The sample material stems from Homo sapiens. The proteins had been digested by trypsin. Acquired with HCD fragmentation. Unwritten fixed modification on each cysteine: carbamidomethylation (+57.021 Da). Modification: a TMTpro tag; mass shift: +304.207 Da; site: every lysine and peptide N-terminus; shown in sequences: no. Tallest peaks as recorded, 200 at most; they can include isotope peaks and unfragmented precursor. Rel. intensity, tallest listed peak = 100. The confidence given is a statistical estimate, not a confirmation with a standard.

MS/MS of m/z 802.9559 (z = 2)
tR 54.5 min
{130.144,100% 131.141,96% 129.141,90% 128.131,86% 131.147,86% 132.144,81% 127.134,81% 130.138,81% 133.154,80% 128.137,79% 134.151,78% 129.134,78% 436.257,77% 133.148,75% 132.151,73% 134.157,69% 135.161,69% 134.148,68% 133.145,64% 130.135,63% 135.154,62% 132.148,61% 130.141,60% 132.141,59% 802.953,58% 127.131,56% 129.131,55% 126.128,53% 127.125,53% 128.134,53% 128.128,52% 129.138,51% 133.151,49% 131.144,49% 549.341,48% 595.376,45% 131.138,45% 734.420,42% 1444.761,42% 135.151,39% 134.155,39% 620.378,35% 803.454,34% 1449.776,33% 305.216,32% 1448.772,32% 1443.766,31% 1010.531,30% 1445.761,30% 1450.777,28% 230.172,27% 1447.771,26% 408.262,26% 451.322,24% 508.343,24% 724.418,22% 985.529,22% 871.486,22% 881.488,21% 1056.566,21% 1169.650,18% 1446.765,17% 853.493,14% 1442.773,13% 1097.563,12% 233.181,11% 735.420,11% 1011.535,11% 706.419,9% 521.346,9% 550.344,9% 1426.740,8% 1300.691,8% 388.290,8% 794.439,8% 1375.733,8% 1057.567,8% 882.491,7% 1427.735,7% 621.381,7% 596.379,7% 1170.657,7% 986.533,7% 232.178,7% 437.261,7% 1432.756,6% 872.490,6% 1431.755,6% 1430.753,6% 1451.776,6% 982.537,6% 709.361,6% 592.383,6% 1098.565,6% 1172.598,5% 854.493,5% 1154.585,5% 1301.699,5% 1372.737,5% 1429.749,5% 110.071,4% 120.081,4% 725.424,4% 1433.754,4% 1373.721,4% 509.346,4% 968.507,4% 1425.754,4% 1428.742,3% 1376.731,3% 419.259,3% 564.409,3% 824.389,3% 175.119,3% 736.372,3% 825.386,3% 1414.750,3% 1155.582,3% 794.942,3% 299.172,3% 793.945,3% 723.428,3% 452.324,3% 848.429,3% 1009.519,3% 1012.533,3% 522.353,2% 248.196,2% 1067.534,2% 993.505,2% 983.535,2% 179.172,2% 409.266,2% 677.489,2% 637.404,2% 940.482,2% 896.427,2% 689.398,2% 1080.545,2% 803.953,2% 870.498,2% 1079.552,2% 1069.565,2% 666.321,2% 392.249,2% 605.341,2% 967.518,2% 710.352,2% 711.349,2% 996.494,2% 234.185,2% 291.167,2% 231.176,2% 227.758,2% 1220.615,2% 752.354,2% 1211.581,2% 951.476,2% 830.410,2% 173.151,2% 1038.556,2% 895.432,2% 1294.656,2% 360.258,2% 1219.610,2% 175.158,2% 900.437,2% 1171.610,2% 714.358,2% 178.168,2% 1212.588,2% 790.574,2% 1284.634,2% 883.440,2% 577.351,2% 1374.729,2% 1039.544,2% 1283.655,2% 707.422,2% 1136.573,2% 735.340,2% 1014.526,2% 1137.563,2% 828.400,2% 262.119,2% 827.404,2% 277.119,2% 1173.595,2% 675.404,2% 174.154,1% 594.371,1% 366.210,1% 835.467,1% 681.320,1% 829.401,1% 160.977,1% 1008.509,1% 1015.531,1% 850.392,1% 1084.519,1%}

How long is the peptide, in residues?
Peptide length = 9 residues.

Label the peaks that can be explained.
{"451.322": "y1 +K", "508.343": "y2 +G", "595.376": "y3 +S", "724.418": "y4 +E", "871.486": "y5 +F", "985.529": "y6 +N", "1056.566": "y7 +A", "1169.650": "y8 +L", "436.257": "b1 +M", "549.341": "b2 +L", "620.378": "b3 +A", "734.420": "b4 +N", "881.488": "b5 +F", "1010.531": "b6 +E", "1097.563": "b7 +S", "1154.585": "b8 +G", "967.518": "y6-H2O", "968.507": "y6-NH3", "1038.556": "y7-H2O", "1039.544": "y7-NH3", "993.505": "b6-NH3", "1079.552": "b7-H2O", "1080.545": "b7-NH3", "1136.573": "b8-H2O", "408.262": "a1", "521.346": "a2", "592.383": "a3", "853.493": "a5", "982.537": "a6", "1069.565": "a7", "793.945": "p-H2O^2", "794.439": "p-NH3^2", "802.953": "p^2", "262.119": "NF internal", "277.119": "FE internal", "299.172": "LAN internal", "120.081": "imm F", "305.216": "whole tag", "126.128": "reporter ion", "127.125": "reporter ion", "127.131": "reporter ion", "127.134": "reporter ion", "128.128": "reporter ion", "128.131": "reporter ion", "128.134": "reporter ion", "128.137": "reporter ion", "129.131": "reporter ion", "129.134": "reporter ion", "129.138": "reporter ion", "129.141": "reporter ion", "130.135": "reporter ion", "130.138": "reporter ion", "130.141": "reporter ion", "130.144": "reporter ion", "131.138": "reporter ion", "131.141": "reporter ion", "131.144": "reporter ion", "131.147": "reporter ion", "132.141": "reporter ion", "132.144": "reporter ion", "132.148": "reporter ion", "132.151": "reporter ion", "133.145": "reporter ion", "133.148": "reporter ion", "133.151": "reporter ion", "133.154": "reporter ion", "134.148": "reporter ion", "134.151": "reporter ion", "134.155": "reporter ion", "134.157": "reporter ion", "135.151": "reporter ion", "135.154": "reporter ion", "135.161": "reporter ion", "409.266": "a1 iso1", "437.261": "b1 iso1", "452.324": "y1 iso1", "509.346": "y2 iso1", "522.353": "a2 iso1", "550.344": "b2 iso1", "596.379": "y3 iso1", "621.381": "b3 iso1", "725.424": "y4 iso1", "735.420": "b4 iso1", "794.942": "p-NH3^2 iso1", "803.454": "p^2 iso1", "803.953": "p^2 iso2", "854.493": "a5 iso1", "872.490": "y5 iso1", "882.491": "b5 iso1", "983.535": "a6 iso1", "986.533": "y6 iso1", "1011.535": "b6 iso1", "1012.533": "b6 iso2", "1057.567": "y7 iso1", "1098.565": "b7 iso1", "1155.582": "b8 iso1", "1170.657": "y8 iso1"}

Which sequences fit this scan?
MLANFESGK
ID confidence: 99%